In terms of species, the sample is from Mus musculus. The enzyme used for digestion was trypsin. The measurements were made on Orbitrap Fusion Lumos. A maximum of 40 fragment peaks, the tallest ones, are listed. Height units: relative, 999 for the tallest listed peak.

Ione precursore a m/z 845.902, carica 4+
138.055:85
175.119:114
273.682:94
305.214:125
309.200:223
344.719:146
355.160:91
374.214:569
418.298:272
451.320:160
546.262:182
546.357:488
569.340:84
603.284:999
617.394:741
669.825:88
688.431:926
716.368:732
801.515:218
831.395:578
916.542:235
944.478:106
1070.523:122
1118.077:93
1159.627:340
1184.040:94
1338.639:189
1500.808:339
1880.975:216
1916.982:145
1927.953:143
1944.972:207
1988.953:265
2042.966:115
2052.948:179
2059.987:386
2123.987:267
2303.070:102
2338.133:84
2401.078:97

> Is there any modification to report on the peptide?
Yes, the peptide carries a TMTpro tag on the N-terminus, oxidation on M15 and phosphorylation on S21.

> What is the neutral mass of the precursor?
3379.579 Da, i.e. (m/z − 1.00728) × 4.

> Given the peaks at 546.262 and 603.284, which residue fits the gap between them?
The gap amounts to 57.022; the matching residue is glycine (G) at residue mass 57.021.

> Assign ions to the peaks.
175.12 y1 +R
374.21 y4 +AAG
546.26 y6 +GD
603.28 y7 +G
716.37 y8 +L
831.40 y9 +D
944.48 y10 +L
418.30 b1 +(+304.21)-L
546.36 b2 +Q
617.39 b3 +A
688.43 b4 +A
801.52 b5 +L
916.54 b6 +D
1159.63 b8 +NE
1500.81 b12
1944.97 b16
1070.52 y12-H3PO4
1338.64 y15-H3PO4
669.83 y15-H3PO4^2
2052.95 y22-H3PO4
2123.99 y23-H3PO4
1184.04 y25-H3PO4^2
1880.98 b16-CH4SO
1927.95 b16-NH3
1916.98 a16
305.21 intact tag

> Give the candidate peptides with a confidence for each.
(+304.21)-LQAALDNEAGGRPAM(+15.99)EPGNGS(+79.97)LDLGGDAAGR
Chance of being right: 99%

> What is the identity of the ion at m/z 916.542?
The peak at m/z 916.542 comes from b6, that is, the first 6 residues (LQAALD), charge 1+.

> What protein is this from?
Heterogeneous nuclear ribonucleoprotein U (Hnrnpu, Q8VEK3), residues 38 to 68.

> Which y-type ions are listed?
y1, y4, y6, y7, y8, y9 and y10.

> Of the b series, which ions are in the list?
b1, b2, b3, b4, b5, b6, b8, b12 and b16.